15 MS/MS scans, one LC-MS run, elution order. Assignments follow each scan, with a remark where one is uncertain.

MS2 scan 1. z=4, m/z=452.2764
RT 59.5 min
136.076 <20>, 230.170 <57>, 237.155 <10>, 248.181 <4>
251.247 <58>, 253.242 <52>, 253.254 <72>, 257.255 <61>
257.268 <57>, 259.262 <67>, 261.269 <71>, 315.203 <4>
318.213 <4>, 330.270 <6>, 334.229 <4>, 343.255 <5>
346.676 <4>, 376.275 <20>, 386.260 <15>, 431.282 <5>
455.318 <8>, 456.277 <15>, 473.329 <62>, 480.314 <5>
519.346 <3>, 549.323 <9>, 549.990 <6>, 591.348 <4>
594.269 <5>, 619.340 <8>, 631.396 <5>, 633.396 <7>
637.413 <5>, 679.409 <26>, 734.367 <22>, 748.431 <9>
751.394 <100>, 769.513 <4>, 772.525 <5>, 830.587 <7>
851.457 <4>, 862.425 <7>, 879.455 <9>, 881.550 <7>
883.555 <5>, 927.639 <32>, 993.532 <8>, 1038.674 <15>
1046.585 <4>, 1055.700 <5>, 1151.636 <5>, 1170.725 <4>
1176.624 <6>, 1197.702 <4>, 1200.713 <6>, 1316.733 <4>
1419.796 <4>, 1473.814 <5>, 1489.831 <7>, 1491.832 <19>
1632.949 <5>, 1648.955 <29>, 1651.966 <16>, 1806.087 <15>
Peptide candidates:
#1 (+229.16)-SRYDQPK(+229.16)PK(+229.16) | 0.99
Modifications: a TMT 6/10/11-plex tag on the N-terminus, a TMT 6/10/11-plex tag on K7 and a TMT 6/10/11-plex tag on K9; Mass error: -0.2 ppm; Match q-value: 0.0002; Neutral mass: 1805.076 Da
Ion assignments: 751.394 is b4, 473.329 is y2, 230.170 is whole tag, 927.639 is y4, 734.367 is b4-17, 376.275 is y1, 136.076 is Imm-Y, 1806.087 is prec, 1038.674 is y5-17, 456.277 is b2-17, 237.155 is b2^2+, 879.455 is b5, 455.318 is y2-18, 619.340 is b3-17, 830.587 is y3, 862.425 is b5-17, 1055.700 is y5, 1170.725 is y6, 851.457 is a5, 1316.733 is b7-17

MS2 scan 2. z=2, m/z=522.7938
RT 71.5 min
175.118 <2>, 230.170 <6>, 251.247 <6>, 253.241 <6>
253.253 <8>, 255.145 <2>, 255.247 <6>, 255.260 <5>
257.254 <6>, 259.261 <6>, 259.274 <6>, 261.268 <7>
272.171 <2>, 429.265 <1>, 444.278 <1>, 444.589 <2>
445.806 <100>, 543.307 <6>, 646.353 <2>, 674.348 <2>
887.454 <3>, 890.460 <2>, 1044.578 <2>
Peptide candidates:
#1 (+229.16)-AGANMVPR | 0.90
Modifications: a TMT 6/10/11-plex tag on the N-terminus; Mass error: -1.8 ppm; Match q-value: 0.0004; Neutral mass: 1043.573 Da
Ion assignments: 230.170 is whole tag, 543.307 is b4, 674.348 is b5, 646.353 is a5, 255.145 is y2-17, 272.171 is y2, 175.118 is y1, 1044.578 is prec, 429.265 is b3

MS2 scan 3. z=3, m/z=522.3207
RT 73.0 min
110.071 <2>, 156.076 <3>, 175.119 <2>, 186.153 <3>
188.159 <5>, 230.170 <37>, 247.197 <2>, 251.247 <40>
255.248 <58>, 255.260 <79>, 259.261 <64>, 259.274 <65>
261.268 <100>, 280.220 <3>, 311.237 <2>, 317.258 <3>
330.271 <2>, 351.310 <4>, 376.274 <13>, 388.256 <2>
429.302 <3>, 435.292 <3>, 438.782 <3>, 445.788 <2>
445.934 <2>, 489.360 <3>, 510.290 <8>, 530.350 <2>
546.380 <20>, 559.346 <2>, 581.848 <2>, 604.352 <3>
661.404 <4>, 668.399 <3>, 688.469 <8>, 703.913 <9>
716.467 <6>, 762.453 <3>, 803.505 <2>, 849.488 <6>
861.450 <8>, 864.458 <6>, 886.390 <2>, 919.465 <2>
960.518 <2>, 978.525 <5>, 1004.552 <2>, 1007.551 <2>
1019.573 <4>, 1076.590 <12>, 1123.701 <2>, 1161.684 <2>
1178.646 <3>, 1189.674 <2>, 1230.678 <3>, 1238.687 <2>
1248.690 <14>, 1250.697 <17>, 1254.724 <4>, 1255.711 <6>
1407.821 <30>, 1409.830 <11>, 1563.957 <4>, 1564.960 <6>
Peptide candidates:
#1 (+229.16)-K(+229.16)ESTDGLK(+229.16) | 0.90
Modifications: a TMT 6/10/11-plex tag on the N-terminus, a TMT 6/10/11-plex tag on K1 and a TMT 6/10/11-plex tag on K8; Mass error: -2.4 ppm; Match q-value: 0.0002; Neutral mass: 1563.940 Da
Ion assignments: 230.170 is whole tag, 546.380 is y3, 376.274 is y1, 1076.590 is b6, 510.290 is b5^2+, 688.469 is a2, 716.467 is b2, 849.488 is y6, 978.525 is y7, 661.404 is y4, 1019.573 is b5, 762.453 is y5, 489.360 is y2, 1161.684 is a7, 1189.674 is b7, 803.505 is b3, 960.518 is y7-18

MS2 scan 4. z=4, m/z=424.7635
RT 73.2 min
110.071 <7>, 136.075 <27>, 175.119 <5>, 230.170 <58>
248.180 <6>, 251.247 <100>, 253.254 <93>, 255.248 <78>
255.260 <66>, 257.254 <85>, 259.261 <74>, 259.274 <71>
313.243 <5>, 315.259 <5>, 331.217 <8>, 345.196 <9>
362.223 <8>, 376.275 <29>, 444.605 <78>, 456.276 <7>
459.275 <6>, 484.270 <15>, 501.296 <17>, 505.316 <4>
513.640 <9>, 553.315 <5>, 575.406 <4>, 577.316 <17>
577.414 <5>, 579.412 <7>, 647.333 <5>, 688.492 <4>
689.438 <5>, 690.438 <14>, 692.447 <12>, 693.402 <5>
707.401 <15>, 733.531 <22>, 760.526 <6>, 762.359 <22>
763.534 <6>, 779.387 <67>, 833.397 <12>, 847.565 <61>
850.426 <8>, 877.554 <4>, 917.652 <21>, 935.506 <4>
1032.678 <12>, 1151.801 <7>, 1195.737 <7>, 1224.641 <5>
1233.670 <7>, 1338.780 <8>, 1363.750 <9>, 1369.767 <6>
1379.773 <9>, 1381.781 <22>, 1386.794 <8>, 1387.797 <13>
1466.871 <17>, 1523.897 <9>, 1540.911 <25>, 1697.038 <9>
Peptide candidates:
#1 (+229.16)-DRYDAIK(+229.16)K(+229.16) | 0.99
Modifications: a TMT 6/10/11-plex tag on the N-terminus, a TMT 6/10/11-plex tag on K7 and a TMT 6/10/11-plex tag on K8; Mass error: -2.3 ppm; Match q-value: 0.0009; Neutral mass: 1695.025 Da
Ion assignments: 779.387 is b4, 230.170 is whole tag, 376.275 is y1, 136.075 is Imm-Y, 733.531 is y2, 762.359 is b4-17, 917.652 is y4, 501.296 is b2, 484.270 is b2-17, 833.397 is b5-17, 1032.678 is y5, 345.196 is b1, 850.426 is b5, 1195.737 is y6, 647.333 is b3-17

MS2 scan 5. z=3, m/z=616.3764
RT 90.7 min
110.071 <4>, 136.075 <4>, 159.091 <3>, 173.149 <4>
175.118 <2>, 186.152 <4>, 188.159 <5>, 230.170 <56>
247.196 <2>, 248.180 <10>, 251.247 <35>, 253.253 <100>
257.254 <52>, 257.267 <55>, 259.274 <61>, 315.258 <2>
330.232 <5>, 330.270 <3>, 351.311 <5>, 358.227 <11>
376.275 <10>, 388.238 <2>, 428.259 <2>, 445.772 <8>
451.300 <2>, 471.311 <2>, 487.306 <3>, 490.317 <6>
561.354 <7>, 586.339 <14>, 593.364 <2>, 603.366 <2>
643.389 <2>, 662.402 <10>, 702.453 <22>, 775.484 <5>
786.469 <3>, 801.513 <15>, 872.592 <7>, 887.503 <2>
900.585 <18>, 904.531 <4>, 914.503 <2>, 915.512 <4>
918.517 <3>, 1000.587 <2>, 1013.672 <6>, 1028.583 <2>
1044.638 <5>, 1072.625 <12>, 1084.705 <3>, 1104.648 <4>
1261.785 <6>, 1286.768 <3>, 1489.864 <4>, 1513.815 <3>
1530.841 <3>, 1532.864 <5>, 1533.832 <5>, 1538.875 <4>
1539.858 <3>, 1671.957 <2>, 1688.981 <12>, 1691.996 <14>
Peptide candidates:
#1 (+229.16)-QLDK(+229.16)EITANK(+229.16) | 0.90
Modifications: a TMT 6/10/11-plex tag on the N-terminus, a TMT 6/10/11-plex tag on K4 and a TMT 6/10/11-plex tag on K10; Mass error: -3.2 ppm; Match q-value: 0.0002; Neutral mass: 1846.107 Da
Ion assignments: 230.170 is whole tag, 586.339 is b3, 358.227 is b1, 376.275 is y1, 662.402 is y4, 561.354 is y3, 490.317 is y2, 1261.785 is y7, 330.232 is a1, 775.484 is y5, 904.531 is y6, 1286.768 is b7, 593.364 is b6^2+, 471.311 is b2, 887.503 is y6-17

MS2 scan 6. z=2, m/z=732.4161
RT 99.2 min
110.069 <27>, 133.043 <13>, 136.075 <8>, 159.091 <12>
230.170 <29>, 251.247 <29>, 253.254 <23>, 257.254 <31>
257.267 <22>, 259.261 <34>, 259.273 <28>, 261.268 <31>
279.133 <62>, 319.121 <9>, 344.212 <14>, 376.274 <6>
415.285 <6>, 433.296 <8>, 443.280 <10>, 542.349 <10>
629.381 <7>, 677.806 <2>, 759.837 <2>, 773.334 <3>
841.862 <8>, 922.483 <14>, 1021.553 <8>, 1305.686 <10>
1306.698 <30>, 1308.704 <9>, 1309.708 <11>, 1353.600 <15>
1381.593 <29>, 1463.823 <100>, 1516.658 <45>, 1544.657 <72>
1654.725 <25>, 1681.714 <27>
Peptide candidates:
#1 (+229.16)-NVVSEC(+57.02)LGK(+229.16) | 0.90
Modifications: a TMT 6/10/11-plex tag on the N-terminus, carbamidomethylation on C6 and a TMT 6/10/11-plex tag on K9; Mass error: -2.9 ppm; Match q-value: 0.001; Neutral mass: 1462.818 Da
Ion assignments: 1463.823 is prec, 230.170 is whole tag, 344.212 is b1, 922.483 is y6, 133.043 is Imm-C(cam), 443.280 is b2, 542.349 is b3, 1021.553 is y7, 433.296 is y2, 629.381 is b4, 415.285 is a2, 376.274 is y1

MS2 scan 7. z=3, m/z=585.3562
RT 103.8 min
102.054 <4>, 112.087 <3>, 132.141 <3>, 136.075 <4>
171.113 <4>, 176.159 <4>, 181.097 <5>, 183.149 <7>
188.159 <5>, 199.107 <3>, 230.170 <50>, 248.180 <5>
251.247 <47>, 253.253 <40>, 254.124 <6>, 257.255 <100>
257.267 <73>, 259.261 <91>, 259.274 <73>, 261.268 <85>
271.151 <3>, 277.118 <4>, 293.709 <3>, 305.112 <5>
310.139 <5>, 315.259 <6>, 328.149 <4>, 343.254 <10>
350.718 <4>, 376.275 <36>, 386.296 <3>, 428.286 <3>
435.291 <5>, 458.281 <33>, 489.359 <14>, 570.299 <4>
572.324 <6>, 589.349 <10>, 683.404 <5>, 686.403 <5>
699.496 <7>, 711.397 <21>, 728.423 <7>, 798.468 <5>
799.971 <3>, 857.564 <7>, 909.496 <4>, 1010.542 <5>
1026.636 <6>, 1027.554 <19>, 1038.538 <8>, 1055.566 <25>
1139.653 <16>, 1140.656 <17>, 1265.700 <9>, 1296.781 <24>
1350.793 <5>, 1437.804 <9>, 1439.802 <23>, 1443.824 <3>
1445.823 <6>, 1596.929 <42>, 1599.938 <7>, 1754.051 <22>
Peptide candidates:
#1 (+229.16)-LDNRPTELPIK(+229.16) | 0.99
Modifications: a TMT 6/10/11-plex tag on the N-terminus and a TMT 6/10/11-plex tag on K11; Mass error: -2.0 ppm; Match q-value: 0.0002; Neutral mass: 1753.047 Da
Ion assignments: 230.170 is whole tag, 376.275 is y1, 458.281 is b2, 1055.566 is b7, 1296.781 is y9, 1754.051 is prec, 711.397 is b4-17, 489.359 is y2, 343.254 is b1, 1265.700 is b9, 1038.538 is b7-17, 699.496 is y4, 728.423 is b4, 315.259 is a1, 1026.636 is y7, 572.324 is b3, 310.139 is internal PTE-18, 328.149 is internal PTE, 909.496 is b6-17, 102.054 is Imm-E, 293.709 is y3^2+, 112.087 is Imm-R-17

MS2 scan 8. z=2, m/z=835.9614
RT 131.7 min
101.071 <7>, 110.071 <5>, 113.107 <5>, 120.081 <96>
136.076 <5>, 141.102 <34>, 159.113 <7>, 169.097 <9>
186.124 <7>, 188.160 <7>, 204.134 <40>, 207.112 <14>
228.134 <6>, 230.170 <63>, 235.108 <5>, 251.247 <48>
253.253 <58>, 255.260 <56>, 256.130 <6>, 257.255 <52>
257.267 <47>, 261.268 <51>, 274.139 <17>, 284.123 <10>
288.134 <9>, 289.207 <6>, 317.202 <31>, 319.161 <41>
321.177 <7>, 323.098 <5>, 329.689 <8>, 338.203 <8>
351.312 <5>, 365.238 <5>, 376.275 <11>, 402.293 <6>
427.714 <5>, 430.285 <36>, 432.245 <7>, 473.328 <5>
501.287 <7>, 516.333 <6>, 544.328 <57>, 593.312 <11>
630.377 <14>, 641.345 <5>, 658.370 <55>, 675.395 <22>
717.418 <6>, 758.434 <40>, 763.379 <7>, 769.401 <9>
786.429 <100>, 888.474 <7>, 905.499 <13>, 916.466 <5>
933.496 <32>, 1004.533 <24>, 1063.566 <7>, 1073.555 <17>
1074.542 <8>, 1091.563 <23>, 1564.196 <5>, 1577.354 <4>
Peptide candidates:
#1 (+229.16)-EAAFDGISQFK(+229.16) | 0.55
#2 something unlisted | 0.45
Neutral mass: 1669.908 Da
Ion assignments: 120.081 is Imm-F, 230.170 is whole tag, 933.496 is b7, 905.499 is a7, 376.275 is y1, 101.071 is Imm-Q, 763.379 is b5, 501.287 is b3

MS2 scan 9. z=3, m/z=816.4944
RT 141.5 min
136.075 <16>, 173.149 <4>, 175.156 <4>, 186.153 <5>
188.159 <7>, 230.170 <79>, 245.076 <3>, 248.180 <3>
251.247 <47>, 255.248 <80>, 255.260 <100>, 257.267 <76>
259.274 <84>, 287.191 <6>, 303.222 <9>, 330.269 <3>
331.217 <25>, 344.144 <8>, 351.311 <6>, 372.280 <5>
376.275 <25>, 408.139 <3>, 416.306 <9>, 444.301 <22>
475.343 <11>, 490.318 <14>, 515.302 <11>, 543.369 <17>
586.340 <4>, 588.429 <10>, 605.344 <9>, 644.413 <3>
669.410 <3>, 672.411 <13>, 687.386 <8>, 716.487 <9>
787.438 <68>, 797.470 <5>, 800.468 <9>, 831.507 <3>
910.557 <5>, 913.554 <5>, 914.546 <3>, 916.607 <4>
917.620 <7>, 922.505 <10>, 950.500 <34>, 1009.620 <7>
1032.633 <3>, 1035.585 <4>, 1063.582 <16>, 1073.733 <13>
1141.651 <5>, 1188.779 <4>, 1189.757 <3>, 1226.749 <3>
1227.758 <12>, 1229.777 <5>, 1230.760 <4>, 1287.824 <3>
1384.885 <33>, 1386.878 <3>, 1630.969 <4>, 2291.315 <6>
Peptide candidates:
#1 (+229.16)-TIVEDYIPVDK(+229.16)QLVK(+229.16) | 0.99
Modifications: a TMT 6/10/11-plex tag on the N-terminus, a TMT 6/10/11-plex tag on K11 and a TMT 6/10/11-plex tag on K15; Mass error: -1.7 ppm; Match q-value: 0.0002; Neutral mass: 2446.461 Da
Ion assignments: 230.170 is whole tag, 787.438 is b5, 950.500 is b6, 1384.885 is y8, 376.275 is y1, 331.217 is b1, 444.301 is b2, 543.369 is b3, 136.075 is Imm-Y, 1063.582 is b7, 672.411 is b4, 1073.733 is y5, 475.343 is y2, 922.505 is a6, 588.429 is y3, 303.222 is a1, 416.306 is a2, 716.487 is y4, 344.144 is internal VED, 910.557 is internal PVDK(+229.16)QL, 797.470 is internal PVDK(+229.16)Q, 1188.779 is y6, 1035.585 is a7, 408.139 is internal EDY, 644.413 is a4, 1287.824 is y7, 669.410 is internal PVDK(+229.16)

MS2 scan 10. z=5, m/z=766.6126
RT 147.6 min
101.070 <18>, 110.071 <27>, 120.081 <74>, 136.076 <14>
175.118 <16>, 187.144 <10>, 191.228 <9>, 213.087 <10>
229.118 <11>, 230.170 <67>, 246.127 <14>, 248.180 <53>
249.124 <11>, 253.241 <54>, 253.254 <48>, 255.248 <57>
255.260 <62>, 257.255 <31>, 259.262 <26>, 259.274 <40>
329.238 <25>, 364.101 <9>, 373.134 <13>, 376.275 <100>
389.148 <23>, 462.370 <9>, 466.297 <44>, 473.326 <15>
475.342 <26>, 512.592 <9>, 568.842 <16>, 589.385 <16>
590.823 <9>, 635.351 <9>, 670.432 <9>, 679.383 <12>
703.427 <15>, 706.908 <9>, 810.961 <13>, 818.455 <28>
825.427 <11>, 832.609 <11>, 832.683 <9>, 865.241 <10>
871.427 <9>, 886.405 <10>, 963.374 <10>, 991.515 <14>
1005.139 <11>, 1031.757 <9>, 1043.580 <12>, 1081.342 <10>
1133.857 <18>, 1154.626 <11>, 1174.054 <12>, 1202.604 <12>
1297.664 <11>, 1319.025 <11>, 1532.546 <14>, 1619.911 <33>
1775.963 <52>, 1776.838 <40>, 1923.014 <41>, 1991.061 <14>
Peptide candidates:
#1 (+229.16)-VHPDTK(+229.16)PATVDSSQIVQC(+57.02)LDFTLDNNVK(+229.16) | 0.90
Modifications: a TMT 6/10/11-plex tag on the N-terminus, a TMT 6/10/11-plex tag on K6, carbamidomethylation on C18 and a TMT 6/10/11-plex tag on K28; Mass error: -1.8 ppm; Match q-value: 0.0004; Neutral mass: 3828.027 Da
Ion assignments: 376.275 is y1, 120.081 is Imm-F, 230.170 is whole tag, 1775.963 is b13-18, 466.297 is b2, 1619.911 is b11, 818.455 is y5, 110.071 is Imm-H, 475.342 is y2, 329.238 is b1, 389.148 is internal C(+57.02)LD, 101.070 is Imm-Q, 589.385 is y3, 568.842 is b6^2+, 703.427 is y4

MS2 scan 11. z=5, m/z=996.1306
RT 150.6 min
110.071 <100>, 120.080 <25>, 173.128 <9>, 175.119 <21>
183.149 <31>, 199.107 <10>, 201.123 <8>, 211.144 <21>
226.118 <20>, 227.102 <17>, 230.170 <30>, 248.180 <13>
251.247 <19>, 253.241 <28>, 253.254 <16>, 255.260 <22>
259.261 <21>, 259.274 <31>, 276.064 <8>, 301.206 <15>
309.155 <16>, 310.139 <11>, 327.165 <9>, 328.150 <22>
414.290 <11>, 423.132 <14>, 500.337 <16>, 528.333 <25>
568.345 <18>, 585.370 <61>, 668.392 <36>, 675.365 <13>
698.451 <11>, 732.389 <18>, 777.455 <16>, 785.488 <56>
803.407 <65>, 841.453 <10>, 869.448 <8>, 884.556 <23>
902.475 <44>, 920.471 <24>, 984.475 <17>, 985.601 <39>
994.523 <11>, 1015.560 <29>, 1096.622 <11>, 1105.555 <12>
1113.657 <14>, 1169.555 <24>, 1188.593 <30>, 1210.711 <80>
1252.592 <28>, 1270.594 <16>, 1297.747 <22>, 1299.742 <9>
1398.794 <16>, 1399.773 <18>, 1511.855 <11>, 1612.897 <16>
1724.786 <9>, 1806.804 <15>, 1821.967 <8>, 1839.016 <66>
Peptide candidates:
#1 (+229.16)-AQASSEVIFPLLDTTPTIDAESDK(+229.16)GEK(+229.16)PHAETVTSTVTFR | 0.60
#2 something unlisted | 0.40
Neutral mass: 4975.617 Da
Ion assignments: 110.071 is Imm-H, 803.407 is b6, 902.475 is b7, 230.170 is whole tag, 1015.560 is b8, 120.080 is Imm-F, 175.119 is y1, 301.206 is b1, 994.523 is y9-17

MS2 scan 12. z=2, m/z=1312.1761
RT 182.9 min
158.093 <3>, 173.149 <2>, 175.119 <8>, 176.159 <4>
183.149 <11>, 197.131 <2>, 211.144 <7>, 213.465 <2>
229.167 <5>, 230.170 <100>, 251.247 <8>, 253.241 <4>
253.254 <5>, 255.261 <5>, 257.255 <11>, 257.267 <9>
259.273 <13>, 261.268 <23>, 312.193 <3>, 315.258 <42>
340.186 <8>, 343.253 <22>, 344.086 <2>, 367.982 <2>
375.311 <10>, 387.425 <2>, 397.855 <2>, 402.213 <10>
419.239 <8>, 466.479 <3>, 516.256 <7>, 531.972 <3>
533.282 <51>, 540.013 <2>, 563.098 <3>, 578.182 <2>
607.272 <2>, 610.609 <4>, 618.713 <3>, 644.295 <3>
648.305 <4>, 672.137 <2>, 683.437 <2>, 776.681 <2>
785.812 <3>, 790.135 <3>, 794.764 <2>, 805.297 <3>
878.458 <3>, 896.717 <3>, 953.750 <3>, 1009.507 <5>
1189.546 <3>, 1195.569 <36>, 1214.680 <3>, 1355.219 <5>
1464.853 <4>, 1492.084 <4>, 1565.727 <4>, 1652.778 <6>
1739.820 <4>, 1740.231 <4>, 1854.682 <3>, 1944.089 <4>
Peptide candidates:
#1 (+229.16)-IPLETTSSGVVDGELFTDNPFR | 0.90
Modifications: a TMT 6/10/11-plex tag on the N-terminus; Mass error: -0.1 ppm; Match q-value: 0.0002; Neutral mass: 2622.338 Da
Ion assignments: 230.170 is whole tag, 533.282 is y4, 315.258 is a1, 1195.569 is y10, 343.253 is b1, 402.213 is y3-17, 175.119 is y1, 340.186 is internal PLE, 419.239 is y3, 516.256 is y4-17, 1652.778 is y15, 1009.507 is y8, 1739.820 is y16, 648.305 is y5, 1214.680 is b10, 158.093 is y1-17

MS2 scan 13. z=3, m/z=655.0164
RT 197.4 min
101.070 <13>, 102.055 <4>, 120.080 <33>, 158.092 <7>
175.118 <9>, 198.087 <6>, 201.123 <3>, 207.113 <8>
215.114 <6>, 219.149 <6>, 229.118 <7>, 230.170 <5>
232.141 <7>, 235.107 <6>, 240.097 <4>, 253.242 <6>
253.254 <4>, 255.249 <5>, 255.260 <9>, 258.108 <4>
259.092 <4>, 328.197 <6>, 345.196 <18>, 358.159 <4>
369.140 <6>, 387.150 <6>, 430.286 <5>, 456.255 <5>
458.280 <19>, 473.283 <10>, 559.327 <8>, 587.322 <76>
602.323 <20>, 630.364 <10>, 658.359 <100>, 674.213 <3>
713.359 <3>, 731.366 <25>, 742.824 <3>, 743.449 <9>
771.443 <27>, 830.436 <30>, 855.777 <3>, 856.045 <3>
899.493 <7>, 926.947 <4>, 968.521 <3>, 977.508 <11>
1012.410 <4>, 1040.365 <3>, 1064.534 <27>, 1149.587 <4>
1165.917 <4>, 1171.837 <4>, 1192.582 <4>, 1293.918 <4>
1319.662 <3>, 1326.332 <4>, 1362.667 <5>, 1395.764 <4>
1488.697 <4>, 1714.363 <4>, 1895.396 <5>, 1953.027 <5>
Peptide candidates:
#1 (+229.16)-DLEALQSFVEEQLGR | 0.99
Modifications: a TMT 6/10/11-plex tag on the N-terminus; Mass error: +0.6 ppm; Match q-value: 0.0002; Neutral mass: 1962.027 Da
Ion assignments: 658.359 is b4, 587.322 is b3, 120.080 is Imm-F, 830.436 is y7, 771.443 is b5, 1064.534 is y9, 731.366 is y6, 602.323 is y5, 458.280 is b2, 345.196 is b1, 101.070 is Imm-Q, 977.508 is y8, 473.283 is y4, 630.364 is a4, 743.449 is a5, 175.118 is y1, 559.327 is a3, 207.113 is internal SF-28, 232.141 is y2, 158.092 is y1-17, 899.493 is b6, 229.118 is internal VE, 235.107 is internal SF, 387.150 is internal EEQ, 369.140 is internal EEQ-18, 328.197 is y3-17, 215.114 is y2-17, 430.286 is a2, 230.170 is whole tag, 456.255 is y4-17, 259.092 is internal EE, 1192.582 is y10, 358.159 is internal VEE, 102.055 is Imm-E, 258.108 is internal EQ, 240.097 is internal EQ-18, 713.359 is y6-18, 201.123 is internal VE-28, 968.521 is b7-18

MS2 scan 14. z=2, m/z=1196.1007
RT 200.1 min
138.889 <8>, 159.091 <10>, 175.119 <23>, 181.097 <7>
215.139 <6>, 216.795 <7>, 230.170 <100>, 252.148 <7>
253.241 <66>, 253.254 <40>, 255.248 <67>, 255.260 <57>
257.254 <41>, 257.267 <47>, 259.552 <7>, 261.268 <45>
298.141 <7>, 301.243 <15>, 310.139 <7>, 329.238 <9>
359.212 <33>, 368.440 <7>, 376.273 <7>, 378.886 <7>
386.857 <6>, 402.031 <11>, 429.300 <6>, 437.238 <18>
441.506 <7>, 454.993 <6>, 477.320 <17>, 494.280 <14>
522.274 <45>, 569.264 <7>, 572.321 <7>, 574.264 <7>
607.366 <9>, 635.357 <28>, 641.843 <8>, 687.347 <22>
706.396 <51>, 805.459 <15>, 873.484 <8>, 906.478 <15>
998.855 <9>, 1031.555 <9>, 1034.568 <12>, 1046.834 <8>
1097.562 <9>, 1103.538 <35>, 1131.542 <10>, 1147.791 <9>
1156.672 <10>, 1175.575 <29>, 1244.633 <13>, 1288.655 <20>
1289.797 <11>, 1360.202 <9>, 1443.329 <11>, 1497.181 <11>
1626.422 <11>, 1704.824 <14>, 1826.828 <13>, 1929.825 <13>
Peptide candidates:
#1 (+229.16)-VGADDTLSDIPTEWTSWLR | 0.90
Modifications: a TMT 6/10/11-plex tag on the N-terminus; Mass error: -3.7 ppm; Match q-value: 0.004; Neutral mass: 2390.187 Da
Ion assignments: 230.170 is whole tag, 1103.538 is b9, 1175.575 is y9, 175.119 is y1, 687.347 is b5, 1288.655 is y10, 301.243 is a1, 159.091 is Imm-W, 329.238 is b1, 572.321 is b4, 429.300 is a3

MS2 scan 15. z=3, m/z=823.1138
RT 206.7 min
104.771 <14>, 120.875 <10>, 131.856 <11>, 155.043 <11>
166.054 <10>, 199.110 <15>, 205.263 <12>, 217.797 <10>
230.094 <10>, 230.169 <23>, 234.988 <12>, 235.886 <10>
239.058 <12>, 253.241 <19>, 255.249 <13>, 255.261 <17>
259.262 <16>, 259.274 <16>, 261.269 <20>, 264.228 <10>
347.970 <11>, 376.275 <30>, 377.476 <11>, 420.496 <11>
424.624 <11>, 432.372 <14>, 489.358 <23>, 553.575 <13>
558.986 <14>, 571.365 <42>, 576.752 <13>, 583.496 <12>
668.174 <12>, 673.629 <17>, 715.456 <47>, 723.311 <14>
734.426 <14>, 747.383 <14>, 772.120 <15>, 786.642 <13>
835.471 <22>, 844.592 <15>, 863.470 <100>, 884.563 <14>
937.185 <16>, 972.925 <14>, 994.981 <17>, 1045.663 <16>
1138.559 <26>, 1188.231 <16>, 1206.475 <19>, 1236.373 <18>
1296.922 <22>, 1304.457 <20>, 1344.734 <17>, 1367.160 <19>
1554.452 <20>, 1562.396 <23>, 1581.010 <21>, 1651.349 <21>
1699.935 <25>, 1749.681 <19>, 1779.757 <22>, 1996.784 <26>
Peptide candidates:
#1 (+229.16)-LIDYEM(+15.99)QLLDAAMPELK(+229.16) | 0.85
#2 something unlisted | 0.15
Modifications: a TMT 6/10/11-plex tag on the N-terminus, oxidation on M6 and a TMT 6/10/11-plex tag on K17; Mass error: +1.6 ppm; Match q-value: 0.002; Neutral mass: 2466.320 Da
Ion assignments: 863.470 is b5, 715.456 is y4, 571.365 is b3, 376.275 is y1, 1138.559 is b7, 230.169 is whole tag, 489.358 is y2, 835.471 is a5, 734.426 is b4

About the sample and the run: Biological source: Mytilus galloprovincialis. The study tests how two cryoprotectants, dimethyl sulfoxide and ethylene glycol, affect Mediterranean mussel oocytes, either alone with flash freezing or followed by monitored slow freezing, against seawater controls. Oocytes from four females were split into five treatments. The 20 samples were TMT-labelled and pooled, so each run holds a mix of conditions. Sample details: material: oocytes; multiplexed conditions: seawater control, DMSO 1.5 M, ethylene glycol 1.5 M, each cryoprotectant with flash freezing or monitored slow freezing; fraction: 5. Peptides were produced with trypsin as the protease. Analysis was carried out on LTQ Orbitrap Elite.